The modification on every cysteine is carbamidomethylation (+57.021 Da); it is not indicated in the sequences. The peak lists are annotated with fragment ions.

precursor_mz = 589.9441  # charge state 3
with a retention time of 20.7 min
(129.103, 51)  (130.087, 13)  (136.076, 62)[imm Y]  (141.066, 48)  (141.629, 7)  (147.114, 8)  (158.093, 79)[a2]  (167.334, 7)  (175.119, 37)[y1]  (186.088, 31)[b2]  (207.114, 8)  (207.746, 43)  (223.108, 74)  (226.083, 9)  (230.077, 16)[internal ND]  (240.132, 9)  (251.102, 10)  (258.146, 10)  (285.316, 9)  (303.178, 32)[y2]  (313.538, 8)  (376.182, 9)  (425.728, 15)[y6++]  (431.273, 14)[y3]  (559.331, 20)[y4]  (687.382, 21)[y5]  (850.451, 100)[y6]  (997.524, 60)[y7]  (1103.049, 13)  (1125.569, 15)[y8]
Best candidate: NANDNNQFYQQKQR
Posterior probability: 0.99
PTMs: none | Calculated mass: 1766.8085 Da | Bond coverage: 9 of 13 | From protein: Polyadenylate-binding protein, cytoplasmic and nuclear (PAB1, P04147) | Residues: 493-506 | Species: Saccharomyces cerevisiae | Neutral mass: 1766.810 Da | Stretches of unproven order: N1-A2, N3-N6

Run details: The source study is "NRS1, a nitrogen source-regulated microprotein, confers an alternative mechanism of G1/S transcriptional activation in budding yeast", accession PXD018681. Derived from Saccharomyces cerevisiae. Conditions of this sample: strain: S288C (BY4741); material: cells; extract: anti-MYC immunoprecipitate. Proteolysis was carried out with trypsin. Measured on Q Exactive HF.